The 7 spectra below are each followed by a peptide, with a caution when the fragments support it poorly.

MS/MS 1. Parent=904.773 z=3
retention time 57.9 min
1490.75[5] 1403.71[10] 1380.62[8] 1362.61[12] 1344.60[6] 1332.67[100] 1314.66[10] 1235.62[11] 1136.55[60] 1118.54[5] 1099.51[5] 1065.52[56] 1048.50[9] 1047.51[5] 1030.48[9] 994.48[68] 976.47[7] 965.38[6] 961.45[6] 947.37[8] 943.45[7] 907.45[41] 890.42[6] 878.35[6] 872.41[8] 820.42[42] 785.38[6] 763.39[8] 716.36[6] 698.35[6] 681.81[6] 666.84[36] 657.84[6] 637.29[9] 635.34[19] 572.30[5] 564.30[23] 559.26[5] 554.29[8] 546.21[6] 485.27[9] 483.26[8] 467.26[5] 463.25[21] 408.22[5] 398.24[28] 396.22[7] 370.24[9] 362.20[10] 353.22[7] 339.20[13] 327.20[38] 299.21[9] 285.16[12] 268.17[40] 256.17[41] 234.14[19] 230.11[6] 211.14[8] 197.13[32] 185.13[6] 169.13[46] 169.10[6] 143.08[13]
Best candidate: AALAASSGSSSASSSSAPVAASSGQATTQSK - 99%
Theoretical neutral mass: 2711.2846 Da | Matched intensity: 90% | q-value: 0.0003 | Residues the ladder does not order: G8-S9, S30-K31
Annotated peaks: 234.14 -> y2, 362.20 -> y3, 463.25 -> y4, 564.30 -> y5, 635.34 -> y6, 763.39 -> y7, 820.42 -> y8, 907.45 -> y9, 994.48 -> y10, 1065.52 -> y11, 1136.55 -> y12, 1235.62 -> y13, 1332.67 -> y14, 666.84 -> y14^2, 1403.71 -> y15, 1490.75 -> y16, 143.08 -> b2, 256.17 -> b3, 327.20 -> b4, 398.24 -> b5, 485.27 -> b6, 572.30 -> b7, 716.36 -> b9, 890.42 -> b11, 961.45 -> b12, 1048.50 -> b13, 1380.62 -> b17, 976.47 -> y10-18, 1047.51 -> y11-18, 1118.54 -> y12-18, 1314.66 -> y14-18, 657.84 -> y14-18^2, 467.26 -> b6-18, 554.29 -> b7-18, 698.35 -> b9-18, 785.38 -> b10-18, 872.41 -> b11-18, 943.45 -> b12-18, 1030.48 -> b13-18, 1362.61 -> b17-18, 299.21 -> a4, 370.24 -> a5, 169.10 -> internal-AP, 169.13 -> internal-PV-28, 185.13 -> internal-AL, 197.13 -> internal-PV, 230.11 -> internal-TQ, 268.17 -> internal-APV, 339.20 -> internal-APVA

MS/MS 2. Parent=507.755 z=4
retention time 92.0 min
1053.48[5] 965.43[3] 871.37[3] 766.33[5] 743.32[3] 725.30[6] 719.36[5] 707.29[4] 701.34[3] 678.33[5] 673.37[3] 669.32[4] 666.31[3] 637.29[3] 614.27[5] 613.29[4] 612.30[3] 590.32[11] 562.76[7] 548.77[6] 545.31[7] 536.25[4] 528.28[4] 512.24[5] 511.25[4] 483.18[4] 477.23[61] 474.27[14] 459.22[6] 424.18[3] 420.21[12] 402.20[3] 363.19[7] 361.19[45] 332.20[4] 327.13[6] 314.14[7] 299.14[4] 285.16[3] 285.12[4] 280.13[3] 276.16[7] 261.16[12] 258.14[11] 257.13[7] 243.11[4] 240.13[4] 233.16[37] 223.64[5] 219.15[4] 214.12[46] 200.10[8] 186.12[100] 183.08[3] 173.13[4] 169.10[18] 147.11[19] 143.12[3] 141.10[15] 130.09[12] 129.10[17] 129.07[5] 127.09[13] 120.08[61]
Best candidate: NVFIAQNVASLQELGGSEK, carrying an aluminium ion in place of three protons (+23.958 Da) at an undetermined site - 90%
Annotated peaks: 147.11 -> y1, 276.16 -> y2, 363.19 -> y3, 420.21 -> y4, 477.23 -> y5, 590.32 -> y6, 743.32 -> y7, 871.37 -> y8, 536.25 -> y10^2, 678.33 -> y13^2, 214.12 -> b2, 361.19 -> b3, 474.27 -> b4, 545.31 -> b5, 673.37 -> b6, 129.10 -> y1-18, 130.09 -> y1-17, 258.14 -> y2-18, 402.20 -> y4-18, 459.22 -> y5-18, 725.30 -> y7-18, 1053.48 -> y10-18, 562.76 -> y11-18^2, 612.30 -> y12-18^2, 669.32 -> y13-18^2, 528.28 -> b5-17, 186.12 -> a2, 200.10 -> internal-AQ, 233.16 -> internal-FI-28, 243.11 -> internal-QN, 261.16 -> internal-FI, 285.16 -> internal-NVA, 314.14 -> internal-AQN, 332.20 -> internal-FIA, 120.08 -> imm. F

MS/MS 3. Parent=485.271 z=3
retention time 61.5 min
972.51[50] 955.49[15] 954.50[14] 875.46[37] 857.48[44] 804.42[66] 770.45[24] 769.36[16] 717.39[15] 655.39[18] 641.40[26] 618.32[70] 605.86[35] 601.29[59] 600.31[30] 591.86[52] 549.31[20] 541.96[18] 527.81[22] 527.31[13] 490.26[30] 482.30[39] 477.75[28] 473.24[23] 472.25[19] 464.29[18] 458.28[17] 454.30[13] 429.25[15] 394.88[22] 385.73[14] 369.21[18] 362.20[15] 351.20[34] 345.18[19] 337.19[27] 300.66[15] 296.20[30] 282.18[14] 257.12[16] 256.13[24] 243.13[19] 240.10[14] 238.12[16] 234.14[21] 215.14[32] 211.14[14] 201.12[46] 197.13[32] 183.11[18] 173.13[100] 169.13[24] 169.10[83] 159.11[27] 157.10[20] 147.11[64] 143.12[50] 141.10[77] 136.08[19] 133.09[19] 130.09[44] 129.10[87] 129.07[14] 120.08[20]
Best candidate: LSLPAPASVQQQSK - 99%
Theoretical neutral mass: 1452.7936 Da | Matched intensity: 65% | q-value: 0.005 | Residues the ladder does not order: L1-S2, L3-A5
Annotated peaks: 147.11 -> y1, 234.14 -> y2, 362.20 -> y3, 490.26 -> y4, 618.32 -> y5, 717.39 -> y6, 804.42 -> y7, 875.46 -> y8, 972.51 -> y9, 201.12 -> b2, 482.30 -> b5, 129.10 -> y1-18, 130.09 -> y1-17, 345.18 -> y3-17, 472.25 -> y4-18, 473.24 -> y4-17, 600.31 -> y5-18, 601.29 -> y5-17, 300.66 -> y5-18^2, 954.50 -> y9-18, 955.49 -> y9-17, 477.75 -> y9-18^2, 183.11 -> b2-18, 296.20 -> b3-18, 464.29 -> b5-18, 173.13 -> a2, 454.30 -> a5, 141.10 -> internal-PA-28, 169.10 -> internal-PA, 211.14 -> internal-LP, 238.12 -> internal-PAS-18, 256.13 -> internal-PAS, 257.12 -> internal-QQ, 282.18 -> internal-LPA, 337.19 -> internal-PAPA, 369.21 -> internal-SLPA

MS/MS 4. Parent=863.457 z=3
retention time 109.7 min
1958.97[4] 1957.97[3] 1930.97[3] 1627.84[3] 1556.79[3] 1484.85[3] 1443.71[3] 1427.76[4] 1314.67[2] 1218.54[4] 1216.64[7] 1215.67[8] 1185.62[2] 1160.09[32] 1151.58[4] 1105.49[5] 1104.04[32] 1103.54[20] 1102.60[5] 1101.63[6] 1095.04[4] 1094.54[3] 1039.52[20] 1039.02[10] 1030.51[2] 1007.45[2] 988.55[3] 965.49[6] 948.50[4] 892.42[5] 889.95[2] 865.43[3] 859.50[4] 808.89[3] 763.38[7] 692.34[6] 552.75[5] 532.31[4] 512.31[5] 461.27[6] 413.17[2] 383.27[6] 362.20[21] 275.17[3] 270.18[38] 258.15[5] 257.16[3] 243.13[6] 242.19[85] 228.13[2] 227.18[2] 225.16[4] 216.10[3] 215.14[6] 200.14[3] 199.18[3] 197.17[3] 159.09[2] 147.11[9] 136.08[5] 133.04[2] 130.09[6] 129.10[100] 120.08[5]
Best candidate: [Carbamidomethyl]-VLIEFSLLRLENPDEAC[Carbamidomethyl]AVSQK - 85%
Theoretical neutral mass: 2587.3316 Da | Matched intensity: 86% | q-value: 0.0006 | Residues the ladder does not order: S6-L7, R9-E11
Annotated peaks: 147.11 -> y1, 275.17 -> y2, 362.20 -> y3, 461.27 -> y4, 532.31 -> y5, 692.34 -> y6, 763.38 -> y7, 892.42 -> y8, 1007.45 -> y9, 552.75 -> y10^2, 1218.54 -> y11, 808.89 -> y14^2, 865.43 -> y15^2, 965.49 -> y17^2, 1039.02 -> y18^2, 1103.54 -> y19^2, 1160.09 -> y20^2, 1216.64 -> y21^2, 270.18 -> b2, 383.27 -> b3, 512.31 -> b4, 859.50 -> b7, 1484.85 -> b12, 130.09 -> y1-17, 257.16 -> y2-18, 258.15 -> y2-17, 1030.51 -> y18-17^2, 1094.54 -> y19-18^2, 1095.04 -> y19-17^2, 1151.58 -> y20-17^2, 129.10 -> a1, 242.19 -> a2, 199.18 -> internal-LI-28, 215.14 -> internal-IE-28, 216.10 -> internal-SQ, 227.18 -> internal-LI, 243.13 -> internal-IE, 413.17 -> internal-PDEA, 120.08 -> imm. F, 133.04 -> imm. C(cam), 1039.52 -> y18^2 isotope, 1104.04 -> y19^2 isotope

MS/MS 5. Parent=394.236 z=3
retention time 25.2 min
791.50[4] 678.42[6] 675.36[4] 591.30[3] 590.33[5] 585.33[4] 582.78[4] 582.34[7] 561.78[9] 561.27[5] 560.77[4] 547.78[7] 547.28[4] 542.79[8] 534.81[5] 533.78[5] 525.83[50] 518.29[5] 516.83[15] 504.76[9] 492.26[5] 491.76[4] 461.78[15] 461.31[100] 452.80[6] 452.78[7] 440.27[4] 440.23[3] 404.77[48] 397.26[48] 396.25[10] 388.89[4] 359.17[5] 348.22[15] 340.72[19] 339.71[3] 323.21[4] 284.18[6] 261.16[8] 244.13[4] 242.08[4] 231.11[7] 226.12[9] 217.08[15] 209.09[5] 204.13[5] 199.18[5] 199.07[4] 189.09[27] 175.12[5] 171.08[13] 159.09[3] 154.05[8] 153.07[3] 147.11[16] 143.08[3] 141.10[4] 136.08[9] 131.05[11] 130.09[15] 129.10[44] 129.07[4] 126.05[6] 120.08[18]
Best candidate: [Carbamyl]-SEIIVRHRK - 90%
Theoretical neutral mass: 1179.6836 Da | Matched intensity: 48% | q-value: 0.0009 | Residues the ladder does not order: V5-R6, H7-R8
Annotated peaks: 147.11 -> y1, 440.27 -> y3, 348.22 -> y5^2, 404.77 -> y6^2, 461.31 -> y7^2, 525.83 -> y8^2, 131.05 -> b1, 129.10 -> y1-18, 130.09 -> y1-17, 678.42 -> y5-17, 339.71 -> y5-17^2, 791.50 -> y6-17, 396.25 -> y6-17^2, 452.80 -> y7-17^2, 516.83 -> y8-18^2, 242.08 -> b2-18

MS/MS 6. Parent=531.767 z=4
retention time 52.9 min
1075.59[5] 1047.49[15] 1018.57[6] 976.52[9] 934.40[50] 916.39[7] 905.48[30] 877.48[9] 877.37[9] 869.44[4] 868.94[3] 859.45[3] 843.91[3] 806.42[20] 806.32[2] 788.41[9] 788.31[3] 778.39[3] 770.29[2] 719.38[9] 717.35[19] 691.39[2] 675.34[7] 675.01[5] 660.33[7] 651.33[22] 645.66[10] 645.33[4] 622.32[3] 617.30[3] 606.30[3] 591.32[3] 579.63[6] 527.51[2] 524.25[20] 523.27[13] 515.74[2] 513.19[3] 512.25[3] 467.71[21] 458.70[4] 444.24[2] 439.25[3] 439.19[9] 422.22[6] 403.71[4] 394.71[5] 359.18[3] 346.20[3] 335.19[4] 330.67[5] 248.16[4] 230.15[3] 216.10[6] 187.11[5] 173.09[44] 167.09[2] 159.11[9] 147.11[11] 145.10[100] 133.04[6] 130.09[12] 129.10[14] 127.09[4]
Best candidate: TASQYRALSVLGC[Carbamidomethyl]GHTSSTK - 99%
Theoretical neutral mass: 2123.0430 Da | Matched intensity: 73% | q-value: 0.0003 | Residues the ladder does not order: Y5-A7, S9-V10
Annotated peaks: 147.11 -> y1, 248.16 -> y2, 335.19 -> y3, 422.22 -> y4, 523.27 -> y5, 660.33 -> y6, 330.67 -> y6^2, 717.35 -> y7, 359.18 -> y7^2, 439.19 -> y8^2, 934.40 -> y9, 467.71 -> y9^2, 1047.49 -> y10, 524.25 -> y10^2, 617.30 -> y12^2, 868.94 -> y16^2, 579.63 -> y16^3, 622.32 -> y17^3, 651.33 -> y18^3, 675.01 -> y19^3, 173.09 -> b2, 778.39 -> b7, 129.10 -> y1-18, 130.09 -> y1-17, 230.15 -> y2-18, 916.39 -> y9-18, 458.70 -> y9-18^2, 145.10 -> a2, 527.51 -> prec-17^4, 159.11 -> internal-SV-28, 187.11 -> internal-SV, 216.10 -> internal-SQ, 133.04 -> imm. C(cam), 675.34 -> y19^3 isotope, 869.44 -> y16^2 isotope

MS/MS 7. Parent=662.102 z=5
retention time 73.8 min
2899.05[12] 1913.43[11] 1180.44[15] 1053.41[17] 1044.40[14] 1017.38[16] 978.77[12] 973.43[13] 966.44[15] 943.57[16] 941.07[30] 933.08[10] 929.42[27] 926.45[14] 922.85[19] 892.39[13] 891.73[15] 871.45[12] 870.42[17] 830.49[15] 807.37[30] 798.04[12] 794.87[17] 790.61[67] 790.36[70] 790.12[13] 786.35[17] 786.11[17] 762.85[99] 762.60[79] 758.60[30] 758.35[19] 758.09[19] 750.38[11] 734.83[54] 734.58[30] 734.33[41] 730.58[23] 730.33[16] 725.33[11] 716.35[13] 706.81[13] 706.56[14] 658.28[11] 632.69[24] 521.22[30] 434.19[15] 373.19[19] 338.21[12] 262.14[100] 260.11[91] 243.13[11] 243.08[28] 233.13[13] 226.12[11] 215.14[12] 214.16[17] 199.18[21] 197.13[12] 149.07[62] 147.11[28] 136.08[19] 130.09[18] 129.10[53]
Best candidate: MQILVE[Carbamidomethyl]RFKPYC[Carbamidomethyl]NFDKYDEDHSGDDK - 20%; or MQILVERFK[Carbamidomethyl]PYC[Carbamidomethyl]NFDKYDEDHSGDDK - 15%
Annotated peaks for the leading candidate: 147.11 -> y1, 262.14 -> y2, 434.19 -> y4, 521.22 -> y5, 658.28 -> y6, 1017.38 -> y9, 1180.44 -> y10, 922.85 -> y15^2, 941.07 -> y22^3, 978.77 -> y23^3, 260.11 -> b2, 373.19 -> b3, 929.42 -> b21^3, 129.10 -> y1-18, 130.09 -> y1-17, 1044.40 -> y17-17^2, 243.08 -> b2-17, 136.08 -> imm. Y

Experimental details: The sample was digested using trypsin. Note that the data were acquired on Orbitrap Exploris 480 with HCD fragmentation.